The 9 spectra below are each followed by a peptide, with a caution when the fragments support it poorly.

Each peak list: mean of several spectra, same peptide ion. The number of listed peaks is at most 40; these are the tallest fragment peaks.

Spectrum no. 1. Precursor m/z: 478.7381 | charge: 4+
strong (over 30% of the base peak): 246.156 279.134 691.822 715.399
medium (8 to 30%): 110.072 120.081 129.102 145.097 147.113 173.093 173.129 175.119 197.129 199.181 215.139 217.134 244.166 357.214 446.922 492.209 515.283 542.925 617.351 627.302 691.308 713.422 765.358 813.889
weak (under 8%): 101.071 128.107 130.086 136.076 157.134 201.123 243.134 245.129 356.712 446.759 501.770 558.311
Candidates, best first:
* TAIPFEGERHNALDDAR	high
Stretches of unproven order: T1-A2, G7-D15
Identified fragments:
mz,ion
110.07,imm H
120.08,imm F
145.10,a2
173.09,b2
175.12,y1
246.16,y2
542.93,y14+++
627.30,y11++
691.82,y12++
765.36,y13++
813.89,y14++

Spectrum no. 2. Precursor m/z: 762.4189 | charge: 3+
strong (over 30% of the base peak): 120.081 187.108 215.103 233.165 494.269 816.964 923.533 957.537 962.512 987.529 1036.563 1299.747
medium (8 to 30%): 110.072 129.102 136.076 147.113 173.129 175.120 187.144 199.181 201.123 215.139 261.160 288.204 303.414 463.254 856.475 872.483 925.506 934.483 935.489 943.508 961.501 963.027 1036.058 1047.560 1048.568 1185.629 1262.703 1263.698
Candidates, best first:
* TELKEALASLELPEGM[Oxidation]GLIVR	high
From protein: Ribonuclease E (rne, P21513) | Protein's organism: Escherichia coli | Stretches of unproven order: T1-A8, L10-E11, P13-V20
Identified fragments:
mz,ion
175.12,y1
463.25,b9-H2O++
494.27,y9++
856.48,b8
923.53,y9-CH4SO
925.51,b9-H2O
943.51,b9
963.03,y18-NH3++
987.53,y9
1047.56,b20-NH3++
1185.63,b11

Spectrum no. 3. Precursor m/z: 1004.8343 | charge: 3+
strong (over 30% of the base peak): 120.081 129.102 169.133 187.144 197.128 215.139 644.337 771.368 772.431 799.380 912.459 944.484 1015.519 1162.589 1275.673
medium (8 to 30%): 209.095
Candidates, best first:
* TLADNFHIPATN[Deamidated]MNPVIFAGDKPGQNTK	low
* TLADNFHIPATNMN[Deamidated]PVIFAGDKPGQNTK	very low
The site of the modification is ambiguous.
From protein: Class B acid phosphatase (aphA, P0AE22) | Protein's organism: Escherichia coli
Identified fragments for the first candidate:
mz,ion
120.08,imm F
129.10,y1-H2O
187.14,a2
197.13,b2-H2O
215.14,b2
644.34,y6
772.43,y7
799.38,b7
912.46,b8
944.48,y9
1015.52,y10
1162.59,y11
1275.67,y12

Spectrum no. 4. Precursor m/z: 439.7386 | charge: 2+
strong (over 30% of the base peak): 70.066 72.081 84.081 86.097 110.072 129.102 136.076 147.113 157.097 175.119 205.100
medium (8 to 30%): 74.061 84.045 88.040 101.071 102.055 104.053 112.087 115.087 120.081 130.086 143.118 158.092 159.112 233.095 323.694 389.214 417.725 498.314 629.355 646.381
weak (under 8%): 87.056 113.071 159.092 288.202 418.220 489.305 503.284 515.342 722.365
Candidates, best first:
* TMMALRR	very high
From protein: Luciferase-like monooxygenase (yhbW, P0ADV5) | Protein's organism: Escherichia coli | Stretches of unproven order: A4-R6
Identified fragments:
mz,ion
74.06,a1
86.10,imm L/I
104.05,imm M
112.09,imm R-NH3
158.09,y1-NH3
175.12,y1
205.10,a2
233.10,b2
323.69,y5++
389.21,y6++
498.31,y4-NH3
515.34,y4
629.36,y5-NH3
646.38,y5

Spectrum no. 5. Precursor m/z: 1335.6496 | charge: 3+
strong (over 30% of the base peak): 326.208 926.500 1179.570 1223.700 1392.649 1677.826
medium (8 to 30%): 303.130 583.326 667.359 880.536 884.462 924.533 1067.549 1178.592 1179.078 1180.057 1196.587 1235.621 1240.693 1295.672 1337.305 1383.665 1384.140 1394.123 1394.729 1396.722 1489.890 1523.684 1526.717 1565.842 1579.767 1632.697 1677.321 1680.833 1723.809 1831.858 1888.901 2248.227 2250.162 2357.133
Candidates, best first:
* SSQFTTPVVTEMQVIPVAGHDSMLMN[Deamidated]LSGAHAPFFTR	low
Identified fragments:
mz,ion
303.13,b3
667.36,y5
1179.08,y22++
1179.57,y22++ iso1
1180.06,y22++ iso2
1235.62,y23++
1392.65,b26-H2O++
1677.32,y31++
1677.83,y31++ iso1
2357.13,y22

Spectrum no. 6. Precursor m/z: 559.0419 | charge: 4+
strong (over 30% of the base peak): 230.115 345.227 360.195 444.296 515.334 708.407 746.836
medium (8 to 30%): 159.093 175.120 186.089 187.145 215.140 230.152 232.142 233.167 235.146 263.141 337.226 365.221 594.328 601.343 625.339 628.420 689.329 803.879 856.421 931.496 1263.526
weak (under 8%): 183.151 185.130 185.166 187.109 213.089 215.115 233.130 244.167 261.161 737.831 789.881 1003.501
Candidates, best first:
* TKESDKWGAASSEDLLAVIGR	very high
From protein: 7-carboxy-7-deazaguanine synthase (queE, P64554) | Protein's organism: Escherichia coli | Stretches of unproven order: T1-K2, E3-A9, A10-D14
Identified fragments:
mz,ion
159.09,imm W
175.12,y1
185.13,int(LA)
215.12,y2-NH3
230.12,int(AAS)
230.15,b2
232.14,y2
345.23,y3
444.30,y4
515.33,y5
628.42,y6
737.83,b14-H2O++
746.84,b14++
1003.50,b9

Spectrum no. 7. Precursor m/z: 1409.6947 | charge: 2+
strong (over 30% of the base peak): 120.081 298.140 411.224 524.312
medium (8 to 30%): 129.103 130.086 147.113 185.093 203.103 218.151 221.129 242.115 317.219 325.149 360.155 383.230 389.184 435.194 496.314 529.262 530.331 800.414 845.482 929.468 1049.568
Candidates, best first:
* TTFGESAPAELLFEEFGFTVDNVVAK	high
From protein: Transketolase 1 (tktA, P27302) | Protein's organism: Escherichia coli | Stretches of unproven order: F3-F16, G17-F18, T19-D21, N22-V23
Identified fragments:
mz,ion
120.08,imm F
129.10,y1-H2O
130.09,y1-NH3
147.11,y1
185.09,b2-H2O
203.10,b2
218.15,y2
298.14,int(PAE)
317.22,y3
389.18,b4-H2O
411.22,int(PAEL)
435.19,int(TFGE)
524.31,int(PAELL)
530.33,y5
845.48,y8
1049.57,y10

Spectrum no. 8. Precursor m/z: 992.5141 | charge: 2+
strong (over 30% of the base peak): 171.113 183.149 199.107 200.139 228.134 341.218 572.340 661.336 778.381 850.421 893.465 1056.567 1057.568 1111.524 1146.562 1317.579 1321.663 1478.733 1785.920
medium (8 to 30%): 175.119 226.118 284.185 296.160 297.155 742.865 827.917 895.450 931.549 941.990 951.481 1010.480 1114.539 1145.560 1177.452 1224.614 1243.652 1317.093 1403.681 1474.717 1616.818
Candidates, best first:
* TPPPLPPSC[Carbamidomethyl]QALLDEHVI	high
From protein: Penicillin-insensitive murein endopeptidase (mepA, P0C0T5) | Protein's organism: Escherichia coli | Stretches of unproven order: P4-L5, P6-A11, L12-I18
Identified fragments:
mz,ion
171.11,a2
199.11,b2
296.16,b3
893.47,y16++
941.99,y17++
1146.56,b11
1478.73,y13
1785.92,y16

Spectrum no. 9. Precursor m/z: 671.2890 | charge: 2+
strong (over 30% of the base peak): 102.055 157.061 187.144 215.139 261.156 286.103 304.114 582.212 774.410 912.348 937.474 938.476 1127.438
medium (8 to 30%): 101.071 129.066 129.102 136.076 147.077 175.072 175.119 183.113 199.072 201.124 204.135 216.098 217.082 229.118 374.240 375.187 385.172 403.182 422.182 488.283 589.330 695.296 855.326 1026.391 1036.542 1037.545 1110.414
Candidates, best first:
* TLTNGC[Carbamidomethyl]IC[Carbamidomethyl]C[Carbamidomethyl]SR	very high
From protein: Zinc chaperone YjiA (yjiA, P24203) | Protein's organism: Escherichia coli | Stretches of unproven order: T1-L2, C9-S10
Identified fragments:
mz,ion
175.12,y1
187.14,a2
215.14,b2
422.18,y3
582.21,y4
695.30,y5
855.33,y6
912.35,y7
1026.39,y8
1110.41,y9-NH3
1127.44,y9

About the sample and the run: The sample was sourced from Escherichia coli. Fragmentation = HCD.